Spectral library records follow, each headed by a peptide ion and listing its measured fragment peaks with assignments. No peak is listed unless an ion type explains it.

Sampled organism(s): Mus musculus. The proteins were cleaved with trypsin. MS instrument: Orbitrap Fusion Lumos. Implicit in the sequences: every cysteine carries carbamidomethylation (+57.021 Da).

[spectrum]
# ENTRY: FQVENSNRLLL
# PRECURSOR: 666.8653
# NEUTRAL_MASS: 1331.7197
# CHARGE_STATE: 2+
120.080:29 (imm. F),259.107:11 (b2-NH3),276.133:48 (b2),375.201:6 (b3),488.234:6 (b8++),536.263:3 (b9-NH3++),544.776:8 (b9++),628.412:3 (y5),715.443:7 (y6),829.487:26 (y7),
958.436:6 (b8-NH3),958.528:50 (y8),975.459:5 (b8),1040.570:6 (y9-NH3),1057.596:100 (y9),1060.552:20 (a9),1088.545:17 (b9),1167.642:5 (y10-H2O),1168.626:7 (y10-NH3)
Reliability: 0.99